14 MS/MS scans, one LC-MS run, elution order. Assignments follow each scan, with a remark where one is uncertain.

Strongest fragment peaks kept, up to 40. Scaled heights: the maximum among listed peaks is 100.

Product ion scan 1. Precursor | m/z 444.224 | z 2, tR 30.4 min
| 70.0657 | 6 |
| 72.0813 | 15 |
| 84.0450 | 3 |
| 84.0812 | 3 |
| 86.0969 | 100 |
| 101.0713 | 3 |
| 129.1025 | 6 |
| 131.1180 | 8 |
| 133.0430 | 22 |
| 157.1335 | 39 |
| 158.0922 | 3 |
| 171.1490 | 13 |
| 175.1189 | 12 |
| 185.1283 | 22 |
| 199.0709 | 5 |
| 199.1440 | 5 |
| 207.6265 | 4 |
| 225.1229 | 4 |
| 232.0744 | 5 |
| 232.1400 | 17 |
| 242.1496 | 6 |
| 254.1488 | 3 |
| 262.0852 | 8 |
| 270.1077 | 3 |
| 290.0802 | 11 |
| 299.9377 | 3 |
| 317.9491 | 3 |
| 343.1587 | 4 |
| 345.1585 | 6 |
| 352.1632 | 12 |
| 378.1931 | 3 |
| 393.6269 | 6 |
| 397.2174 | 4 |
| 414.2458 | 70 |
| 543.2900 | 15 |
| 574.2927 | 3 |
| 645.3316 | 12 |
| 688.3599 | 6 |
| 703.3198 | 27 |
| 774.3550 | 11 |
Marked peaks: 175.1189 -> y1 +R, 414.2458 -> y4 +PAA, 207.6265 -> y4++, 543.2900 -> y5 +E, 703.3198 -> y6 +C(cam), 352.1632 -> y6++, 774.3550 -> y7 +A, 185.1283 -> b2 +LA, 345.1585 -> b3 +C(cam), 158.0922 -> y1-NH3, 397.2174 -> y4-NH3, 343.1587 -> y6-H2O++, 157.1335 -> a2, 232.0744 -> int AC(cam), 262.0852 -> int C(cam)E-CO, 290.0802 -> int C(cam)E, 70.0657 -> imm. P, 84.0450 -> imm. E-H2O, 86.0969 -> imm. L/I, 133.0430 -> imm. C(cam)
Best hit: LAC(cam)EPAAR (high, 99%)
Calculated mass: 886.4331 Da; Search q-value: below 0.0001; Species: Pseudomonas aeruginosa

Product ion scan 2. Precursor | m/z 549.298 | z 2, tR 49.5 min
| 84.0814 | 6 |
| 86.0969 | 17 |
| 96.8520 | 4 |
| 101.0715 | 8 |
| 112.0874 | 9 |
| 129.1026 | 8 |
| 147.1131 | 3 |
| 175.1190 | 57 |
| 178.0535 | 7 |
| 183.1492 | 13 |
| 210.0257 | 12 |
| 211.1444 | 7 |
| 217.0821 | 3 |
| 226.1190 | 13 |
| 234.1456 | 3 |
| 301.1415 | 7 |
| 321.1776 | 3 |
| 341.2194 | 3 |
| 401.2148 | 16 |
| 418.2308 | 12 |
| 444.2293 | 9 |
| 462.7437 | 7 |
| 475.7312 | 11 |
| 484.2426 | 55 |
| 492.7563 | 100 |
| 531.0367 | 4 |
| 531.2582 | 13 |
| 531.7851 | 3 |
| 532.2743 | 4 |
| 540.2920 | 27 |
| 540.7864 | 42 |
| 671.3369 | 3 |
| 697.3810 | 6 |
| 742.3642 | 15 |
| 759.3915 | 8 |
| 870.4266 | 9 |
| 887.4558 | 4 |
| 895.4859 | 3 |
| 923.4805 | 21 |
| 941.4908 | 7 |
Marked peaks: 175.1190 -> y1 +R, 401.2148 -> y3 +PE, 759.3915 -> y6 +AMR, 887.4558 -> y7 +Q, 444.2293 -> y7++, 492.7563 -> y8++ +P, 211.1444 -> b2 +LP, 697.3810 -> b6, 923.4805 -> b8 +PE, 742.3642 -> y6-NH3, 870.4266 -> y7-NH3, 484.2426 -> y8-NH3++, 183.1492 -> a2, 895.4859 -> a8, 540.2920 -> parent-H2O++, 540.7864 -> parent-NH3++, 226.1190 -> int PQ, 86.0969 -> imm. L/I, 101.0715 -> imm. Q, 112.0874 -> imm. R-NH3
Best hit: LPQAMRPER (high, 99%)
Calculated mass: 1096.5811 Da; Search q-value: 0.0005; Species: Pseudomonas aeruginosa

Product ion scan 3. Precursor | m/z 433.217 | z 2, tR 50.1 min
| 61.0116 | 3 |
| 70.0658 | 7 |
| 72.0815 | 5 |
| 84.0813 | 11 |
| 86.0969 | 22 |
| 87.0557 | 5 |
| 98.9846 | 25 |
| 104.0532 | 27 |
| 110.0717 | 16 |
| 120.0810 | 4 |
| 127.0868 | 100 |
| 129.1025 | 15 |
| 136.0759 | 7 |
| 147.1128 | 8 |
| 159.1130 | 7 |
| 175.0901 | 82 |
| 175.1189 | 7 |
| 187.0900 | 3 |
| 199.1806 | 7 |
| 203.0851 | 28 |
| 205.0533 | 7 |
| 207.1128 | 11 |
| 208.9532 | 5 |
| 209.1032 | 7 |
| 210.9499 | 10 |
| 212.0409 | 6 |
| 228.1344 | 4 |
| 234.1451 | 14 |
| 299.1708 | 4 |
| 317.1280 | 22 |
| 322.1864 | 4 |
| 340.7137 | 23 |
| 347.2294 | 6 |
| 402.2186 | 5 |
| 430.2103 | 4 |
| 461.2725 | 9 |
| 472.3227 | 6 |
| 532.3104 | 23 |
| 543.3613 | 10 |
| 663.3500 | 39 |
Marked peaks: 147.1128 -> y1 +K, 234.1451 -> y2 +S, 347.2294 -> y3 +L, 461.2725 -> y4 +N, 532.3104 -> y5 +A, 663.3500 -> y6 +M, 203.0851 -> b2 +AM, 129.1025 -> y1-H2O, 175.0901 -> a2, 228.1344 -> int NL, 299.1708 -> int ANL, 317.1280 -> int MAN, 430.2103 -> int MANL, 84.0813 -> imm. K-NH3, 86.0969 -> imm. L/I, 87.0557 -> imm. N, 104.0532 -> imm. M
Best hit: AMMANLSK (high, 99%)
Calculated mass: 864.4197 Da; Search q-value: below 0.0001; Species: Pseudomonas aeruginosa

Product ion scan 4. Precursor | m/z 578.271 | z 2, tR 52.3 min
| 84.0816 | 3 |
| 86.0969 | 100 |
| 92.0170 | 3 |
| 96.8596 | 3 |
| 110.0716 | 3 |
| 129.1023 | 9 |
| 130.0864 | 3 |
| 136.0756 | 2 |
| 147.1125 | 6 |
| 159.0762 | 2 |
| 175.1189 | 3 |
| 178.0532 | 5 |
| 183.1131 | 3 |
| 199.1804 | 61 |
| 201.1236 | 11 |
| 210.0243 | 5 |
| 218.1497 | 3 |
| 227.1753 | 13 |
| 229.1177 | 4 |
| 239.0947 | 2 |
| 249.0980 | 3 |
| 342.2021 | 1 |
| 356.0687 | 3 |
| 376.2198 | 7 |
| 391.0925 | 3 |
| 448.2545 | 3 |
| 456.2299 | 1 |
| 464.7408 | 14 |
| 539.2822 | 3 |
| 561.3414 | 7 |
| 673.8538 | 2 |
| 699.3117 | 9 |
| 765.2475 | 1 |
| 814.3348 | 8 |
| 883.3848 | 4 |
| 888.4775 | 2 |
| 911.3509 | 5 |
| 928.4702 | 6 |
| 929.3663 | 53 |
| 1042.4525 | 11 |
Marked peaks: 147.1125 -> y1 +K, 218.1497 -> y2 +A, 376.2198 -> y4 +GT, 539.2822 -> y5 +Y, 699.3117 -> y6 +C(cam), 814.3348 -> y7 +D, 929.3663 -> y8 +D, 1042.4525 -> y9 +I, 227.1753 -> b2 +II, 342.2021 -> b3 +D, 129.1023 -> y1-H2O, 130.0864 -> y1-NH3, 201.1236 -> y2-NH3, 911.3509 -> y8-H2O, 199.1804 -> a2, 159.0762 -> int GT, 229.1177 -> int ID, 391.0925 -> int DDC(cam), 84.0816 -> imm. K-NH3, 86.0969 -> imm. L/I, 136.0756 -> imm. Y
Best hit: IIDDC(cam)YGTAK (high, 99%)
Calculated mass: 1154.5278 Da; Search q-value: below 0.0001; Species: Pseudomonas aeruginosa

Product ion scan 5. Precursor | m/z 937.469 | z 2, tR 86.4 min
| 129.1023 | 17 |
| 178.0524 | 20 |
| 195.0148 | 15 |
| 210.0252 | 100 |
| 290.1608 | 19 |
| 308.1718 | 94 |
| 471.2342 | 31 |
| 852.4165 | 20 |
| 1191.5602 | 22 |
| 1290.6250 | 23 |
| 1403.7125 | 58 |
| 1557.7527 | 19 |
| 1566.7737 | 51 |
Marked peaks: 1191.5602 -> y10, 1290.6250 -> y11 +V, 1403.7125 -> y12 +L, 1566.7737 -> y13 +Y, 852.4165 -> y14++ +H, 308.1718 -> b3 +GLH, 471.2342 -> b4 +Y, 129.1023 -> y1-H2O, 290.1608 -> b3-H2O
Best hit: GLHYLVNNTETDEQLK (fairly high, 90%)
Calculated mass: 1872.9218 Da; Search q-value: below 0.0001; Species: Pseudomonas aeruginosa

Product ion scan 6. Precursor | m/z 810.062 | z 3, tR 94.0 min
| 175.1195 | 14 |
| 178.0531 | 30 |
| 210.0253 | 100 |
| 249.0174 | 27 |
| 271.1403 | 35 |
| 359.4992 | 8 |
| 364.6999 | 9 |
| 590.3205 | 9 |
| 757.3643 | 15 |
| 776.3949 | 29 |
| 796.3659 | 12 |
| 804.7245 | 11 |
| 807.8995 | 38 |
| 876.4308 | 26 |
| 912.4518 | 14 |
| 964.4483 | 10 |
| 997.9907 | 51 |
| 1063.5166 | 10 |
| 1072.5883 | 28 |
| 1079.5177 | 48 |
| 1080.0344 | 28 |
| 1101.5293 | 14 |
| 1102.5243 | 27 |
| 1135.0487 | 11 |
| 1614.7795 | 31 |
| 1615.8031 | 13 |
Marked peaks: 590.3205 -> y5, 776.3949 -> y6 +W, 1072.5883 -> y9 +PAK, 1614.7795 -> y14, 807.8995 -> y14++, 876.4308 -> y15++ +H, 997.9907 -> y18++ +TAA, 1079.5177 -> y19++ +Y, 271.1403 -> b3 +AAQ, 1135.0487 -> y20-NH3++, 796.3659 -> b8-H2O
Best hit: AAQYTAAHPGEVC(cam)PAKWKEGEK (fairly high, 90%)
Calculated mass: 2427.1641 Da; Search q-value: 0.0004; Species: Pseudomonas aeruginosa

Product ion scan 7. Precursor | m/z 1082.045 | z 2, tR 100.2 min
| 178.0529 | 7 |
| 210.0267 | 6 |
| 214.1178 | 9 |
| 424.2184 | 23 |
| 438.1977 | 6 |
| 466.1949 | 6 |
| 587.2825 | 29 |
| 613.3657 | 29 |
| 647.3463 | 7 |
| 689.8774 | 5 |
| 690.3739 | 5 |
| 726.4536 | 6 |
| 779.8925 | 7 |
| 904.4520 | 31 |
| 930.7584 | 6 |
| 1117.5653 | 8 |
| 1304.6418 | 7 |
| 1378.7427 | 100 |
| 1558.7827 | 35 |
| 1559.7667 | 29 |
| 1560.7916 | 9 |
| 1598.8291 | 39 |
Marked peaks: 613.3657 -> y5, 726.4536 -> y6 +L, 1378.7427 -> y13, 689.8774 -> y13++, 1598.8291 -> y15 +GY, 466.1949 -> b4, 438.1977 -> a4, 690.3739 -> y13++ isotope
Best hit: TSNYVGYPNGNQAALPLVER (fairly high, 90%)
Calculated mass: 2162.0756 Da; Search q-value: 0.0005; Species: Pseudomonas aeruginosa

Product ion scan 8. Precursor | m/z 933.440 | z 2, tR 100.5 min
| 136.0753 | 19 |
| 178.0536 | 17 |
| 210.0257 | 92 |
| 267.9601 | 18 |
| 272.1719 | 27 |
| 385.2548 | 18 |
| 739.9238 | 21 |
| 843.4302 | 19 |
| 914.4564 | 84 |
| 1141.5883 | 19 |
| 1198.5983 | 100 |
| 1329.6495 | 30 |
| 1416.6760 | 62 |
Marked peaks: 272.1719 -> y2 +PR, 385.2548 -> y3 +L, 843.4302 -> y7, 914.4564 -> y8 +A, 1141.5883 -> y10 +NI, 1198.5983 -> y11 +G, 1329.6495 -> y12 +M, 1416.6760 -> y13 +S, 136.0753 -> imm. Y
Best hit: GYAGTSMGNIAEEAELPR (fairly high, 90%)
Calculated mass: 1864.8625 Da; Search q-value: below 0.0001; Species: Pseudomonas aeruginosa

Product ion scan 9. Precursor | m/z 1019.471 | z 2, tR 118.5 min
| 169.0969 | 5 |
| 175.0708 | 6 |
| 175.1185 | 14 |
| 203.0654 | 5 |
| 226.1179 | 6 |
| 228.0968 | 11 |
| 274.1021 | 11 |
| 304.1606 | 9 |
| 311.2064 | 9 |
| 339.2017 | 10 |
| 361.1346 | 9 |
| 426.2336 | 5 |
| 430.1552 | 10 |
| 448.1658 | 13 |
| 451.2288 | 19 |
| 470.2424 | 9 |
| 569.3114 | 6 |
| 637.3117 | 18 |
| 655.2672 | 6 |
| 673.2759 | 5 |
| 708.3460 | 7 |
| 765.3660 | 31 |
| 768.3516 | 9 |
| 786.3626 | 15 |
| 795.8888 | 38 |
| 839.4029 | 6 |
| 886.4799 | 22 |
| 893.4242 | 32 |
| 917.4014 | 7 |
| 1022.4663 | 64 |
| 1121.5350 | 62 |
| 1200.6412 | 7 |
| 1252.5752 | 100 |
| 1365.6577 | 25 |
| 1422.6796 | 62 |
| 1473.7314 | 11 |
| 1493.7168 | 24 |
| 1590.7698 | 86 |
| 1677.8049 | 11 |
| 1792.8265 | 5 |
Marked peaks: 175.1185 -> y1 +R, 304.1606 -> y2 +E, 451.2288 -> y3 +F, 637.3117 -> y4 +W, 708.3460 -> y5 +A, 765.3660 -> y6 +G, 893.4242 -> y7 +Q, 1022.4663 -> y8 +E, 1121.5350 -> y9 +V, 1252.5752 -> y10 +M, 1365.6577 -> y11 +L, 1422.6796 -> y12 +G, 1493.7168 -> y13 +A, 1590.7698 -> y14 +P, 795.8888 -> y14++, 1677.8049 -> y15 +S, 839.4029 -> y15++, 1792.8265 -> y16 +D, 175.0708 -> b2 +SS, 361.1346 -> b4 +AD, 448.1658 -> b5 +S, 673.2759 -> b8 +PAG, 786.3626 -> b9 +L, 917.4014 -> b10 +M, 228.0968 -> b3-H2O, 430.1552 -> b5-H2O, 655.2672 -> b8-H2O, 768.3516 -> b9-H2O, 169.0969 -> int PA, 203.0654 -> int DS, 226.1179 -> int PAG, 274.1021 -> int SAD, 339.2017 -> int PAGL, 470.2424 -> int PAGLM, 569.3114 -> int PAGLMV
Best hit: SSADSPAGLMVEQGAWFER (high, 99%)
Calculated mass: 2036.9262 Da; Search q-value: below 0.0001; Species: Pseudomonas aeruginosa

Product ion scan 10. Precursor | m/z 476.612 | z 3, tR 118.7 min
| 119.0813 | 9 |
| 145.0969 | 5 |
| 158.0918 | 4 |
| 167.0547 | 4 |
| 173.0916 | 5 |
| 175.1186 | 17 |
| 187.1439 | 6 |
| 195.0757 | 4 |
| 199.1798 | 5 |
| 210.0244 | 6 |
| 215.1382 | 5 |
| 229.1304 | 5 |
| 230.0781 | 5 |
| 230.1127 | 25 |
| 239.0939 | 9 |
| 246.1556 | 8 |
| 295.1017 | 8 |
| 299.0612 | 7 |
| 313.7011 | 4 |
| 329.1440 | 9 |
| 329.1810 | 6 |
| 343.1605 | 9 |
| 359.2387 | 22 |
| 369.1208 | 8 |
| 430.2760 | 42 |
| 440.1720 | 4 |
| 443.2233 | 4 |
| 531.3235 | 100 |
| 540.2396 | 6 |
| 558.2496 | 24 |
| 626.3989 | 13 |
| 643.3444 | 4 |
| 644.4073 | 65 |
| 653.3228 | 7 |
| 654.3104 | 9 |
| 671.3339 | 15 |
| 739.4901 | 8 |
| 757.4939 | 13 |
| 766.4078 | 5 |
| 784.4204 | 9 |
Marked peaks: 175.1186 -> y1 +R, 246.1556 -> y2 +A, 359.2387 -> y3 +L, 430.2760 -> y4 +A, 531.3235 -> y5 +T, 644.4073 -> y6 +L, 757.4939 -> y7 +L, 230.1127 -> b2 +TQ, 329.1810 -> b3 +V, 443.2233 -> b4 +N, 558.2496 -> b5 +D, 671.3339 -> b6 +L, 784.4204 -> b7 +L, 158.0918 -> y1-NH3, 229.1304 -> y2-NH3, 626.3989 -> y6-H2O, 313.7011 -> y6-H2O++, 540.2396 -> b5-H2O, 653.3228 -> b6-H2O, 654.3104 -> b6-NH3, 766.4078 -> b7-H2O, 145.0969 -> int TA-CO, 173.0916 -> int TA, 187.1439 -> int LT-CO, 215.1382 -> int LT, 230.0781 -> int ND, 329.1440 -> int VND, 343.1605 -> int NDL
Best hit: TQVNDLLLTALAR (high, 99%)
Calculated mass: 1426.8144 Da; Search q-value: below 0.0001

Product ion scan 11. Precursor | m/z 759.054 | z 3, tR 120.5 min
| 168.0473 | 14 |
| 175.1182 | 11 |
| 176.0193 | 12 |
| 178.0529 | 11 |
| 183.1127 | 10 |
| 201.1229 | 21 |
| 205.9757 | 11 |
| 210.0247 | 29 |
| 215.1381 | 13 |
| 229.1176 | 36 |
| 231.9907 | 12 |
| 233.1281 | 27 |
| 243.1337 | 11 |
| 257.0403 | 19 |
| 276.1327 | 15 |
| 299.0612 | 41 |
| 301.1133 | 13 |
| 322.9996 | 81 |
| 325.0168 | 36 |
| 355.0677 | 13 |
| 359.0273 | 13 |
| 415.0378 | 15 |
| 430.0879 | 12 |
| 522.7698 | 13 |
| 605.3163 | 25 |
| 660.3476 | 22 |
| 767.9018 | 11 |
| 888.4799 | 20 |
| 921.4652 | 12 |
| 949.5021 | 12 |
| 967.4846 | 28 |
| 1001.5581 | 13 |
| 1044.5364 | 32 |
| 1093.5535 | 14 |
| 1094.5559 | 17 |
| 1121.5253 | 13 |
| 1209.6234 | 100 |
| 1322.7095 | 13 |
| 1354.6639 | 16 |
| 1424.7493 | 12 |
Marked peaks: 949.5021 -> y8, 1209.6234 -> y10 +PY, 605.3163 -> y10++, 1322.7095 -> y11 +L, 229.1176 -> b2 +LD, 1094.5559 -> y9-H2O, 767.9018 -> y13-NH3++, 201.1229 -> a2, 301.1133 -> int DAN
Best hit: LDANYFQTLPYLENFNKGK (low, 60%)

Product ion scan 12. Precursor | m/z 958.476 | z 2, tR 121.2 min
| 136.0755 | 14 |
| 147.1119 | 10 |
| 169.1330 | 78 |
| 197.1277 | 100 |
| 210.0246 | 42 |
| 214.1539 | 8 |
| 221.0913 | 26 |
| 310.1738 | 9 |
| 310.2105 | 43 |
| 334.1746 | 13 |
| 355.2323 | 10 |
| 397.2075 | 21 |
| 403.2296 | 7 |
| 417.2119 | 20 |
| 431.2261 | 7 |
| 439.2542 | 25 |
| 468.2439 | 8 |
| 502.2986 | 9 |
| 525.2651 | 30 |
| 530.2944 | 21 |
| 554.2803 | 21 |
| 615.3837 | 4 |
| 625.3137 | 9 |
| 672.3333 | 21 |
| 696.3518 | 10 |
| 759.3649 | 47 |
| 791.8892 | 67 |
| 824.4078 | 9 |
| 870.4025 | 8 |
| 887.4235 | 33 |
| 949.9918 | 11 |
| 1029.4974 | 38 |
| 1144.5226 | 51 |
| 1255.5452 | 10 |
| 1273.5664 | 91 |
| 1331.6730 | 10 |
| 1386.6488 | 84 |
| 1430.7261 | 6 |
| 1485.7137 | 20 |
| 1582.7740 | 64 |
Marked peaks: 147.1119 -> y1 +K, 310.1738 -> y2 +Y, 397.2075 -> y3 +S, 468.2439 -> y4 +A, 525.2651 -> y5 +G, 672.3333 -> y6 +F, 759.3649 -> y7 +S, 887.4235 -> y8 +Q, 1029.4974 -> y10 +AA, 1144.5226 -> y11 +D, 1273.5664 -> y12 +E, 1386.6488 -> y13 +I, 1485.7137 -> y14 +V, 1582.7740 -> y15 +P, 791.8892 -> y15++, 221.0913 -> b2 +YG, 334.1746 -> b3 +I, 431.2261 -> b4 +P, 530.2944 -> b5 +V, 870.4025 -> y8-NH3, 1255.5452 -> y12-H2O, 403.2296 -> a4, 502.2986 -> a5, 169.1330 -> int PV-CO, 197.1277 -> int PV, 310.2105 -> int IPV, 439.2542 -> int PVIE, 554.2803 -> int PVIED, 625.3137 -> int PVIEDA, 136.0755 -> imm. Y
Best hit: YGIPVIEDAAQSFGASYK (high, 99%)
Calculated mass: 1914.9363 Da; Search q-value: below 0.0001; Species: Pseudomonas aeruginosa

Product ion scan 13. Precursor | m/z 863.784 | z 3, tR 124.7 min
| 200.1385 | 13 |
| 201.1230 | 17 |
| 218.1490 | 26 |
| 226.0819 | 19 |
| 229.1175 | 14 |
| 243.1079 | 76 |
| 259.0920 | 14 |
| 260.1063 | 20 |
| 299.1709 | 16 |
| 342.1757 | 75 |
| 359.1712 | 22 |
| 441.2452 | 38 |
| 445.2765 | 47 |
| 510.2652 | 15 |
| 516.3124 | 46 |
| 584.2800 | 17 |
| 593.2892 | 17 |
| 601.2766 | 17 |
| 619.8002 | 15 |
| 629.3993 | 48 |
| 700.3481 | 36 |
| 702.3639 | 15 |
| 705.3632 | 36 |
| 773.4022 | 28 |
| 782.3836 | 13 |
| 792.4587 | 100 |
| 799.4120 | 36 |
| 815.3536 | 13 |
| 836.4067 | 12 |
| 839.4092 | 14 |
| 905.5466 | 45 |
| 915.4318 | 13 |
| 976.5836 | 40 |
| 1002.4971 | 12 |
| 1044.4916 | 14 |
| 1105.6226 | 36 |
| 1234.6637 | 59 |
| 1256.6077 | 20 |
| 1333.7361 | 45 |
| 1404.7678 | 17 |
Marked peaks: 218.1490 -> y2 +AK, 445.2765 -> y4 +NI, 516.3124 -> y5 +A, 629.3993 -> y6 +L, 792.4587 -> y7 +Y, 905.5466 -> y8 +L, 976.5836 -> y9 +A, 1105.6226 -> y10 +E, 1234.6637 -> y11 +E, 1333.7361 -> y12 +V, 1404.7678 -> y13 +A, 243.1079 -> b2 +NQ, 342.1757 -> b3 +V, 441.2452 -> b4 +V, 601.2766 -> b5 +C(cam), 700.3481 -> b6 +V, 799.4120 -> b7 +V, 1256.6077 -> b13, 200.1385 -> y2-H2O, 201.1230 -> y2-NH3, 226.0819 -> b2-NH3, 782.3836 -> b7-NH3, 839.4092 -> b8-NH3, 229.1175 -> int VE, 259.0920 -> int EE, 260.1063 -> int VC(cam), 299.1709 -> int LAN, 359.1712 -> int VVC(cam)
Best hit: NQVVC(cam)VVGGGNTAVEEALYLANIAK (high, 99%)
Calculated mass: 2588.3268 Da; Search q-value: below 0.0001; Species: Pseudomonas aeruginosa

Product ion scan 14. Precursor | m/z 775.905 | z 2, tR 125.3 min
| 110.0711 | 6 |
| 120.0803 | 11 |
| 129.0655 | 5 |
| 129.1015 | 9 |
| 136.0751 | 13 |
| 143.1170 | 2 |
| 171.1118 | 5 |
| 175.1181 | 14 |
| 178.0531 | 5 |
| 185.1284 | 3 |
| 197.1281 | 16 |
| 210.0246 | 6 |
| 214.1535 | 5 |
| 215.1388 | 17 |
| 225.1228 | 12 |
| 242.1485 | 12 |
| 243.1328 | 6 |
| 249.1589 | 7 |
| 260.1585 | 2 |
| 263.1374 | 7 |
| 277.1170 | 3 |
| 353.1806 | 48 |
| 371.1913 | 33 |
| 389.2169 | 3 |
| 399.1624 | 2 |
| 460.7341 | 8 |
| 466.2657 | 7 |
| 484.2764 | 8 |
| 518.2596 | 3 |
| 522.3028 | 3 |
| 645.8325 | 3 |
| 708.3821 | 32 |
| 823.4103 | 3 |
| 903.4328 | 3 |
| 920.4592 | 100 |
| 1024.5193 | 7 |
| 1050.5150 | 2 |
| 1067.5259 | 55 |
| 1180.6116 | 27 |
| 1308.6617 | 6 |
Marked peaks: 175.1181 -> y1 +R, 522.3028 -> y4 +YLA, 708.3821 -> y5 +W, 823.4103 -> y6 +D, 920.4592 -> y7 +P, 460.7341 -> y7++, 1067.5259 -> y8 +F, 1180.6116 -> y9 +L, 1308.6617 -> y10 +Q, 243.1328 -> b2 +EL, 371.1913 -> b3 +Q, 484.2764 -> b4 +L, 903.4328 -> y7-NH3, 645.8325 -> y10-H2O++, 225.1228 -> b2-H2O, 353.1806 -> b3-H2O, 466.2657 -> b4-H2O, 215.1388 -> a2, 185.1284 -> int LA, 214.1535 -> int LQ-CO, 242.1485 -> int LQ, 389.2169 -> int QLF, 399.1624 -> int PDW, 120.0803 -> imm. F, 136.0751 -> imm. Y
Best hit: ELQLFPDWYLAR (high, 99%)
Calculated mass: 1549.7929 Da; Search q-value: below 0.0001; Species: Pseudomonas aeruginosa

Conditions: The sample originates from Pseudomonas aeruginosa PAO1. Sample conditions: strain: PAO1; material: cell lysate; medium: iron-starvation medium. The protease used was trypsin. Recorded on Q Exactive.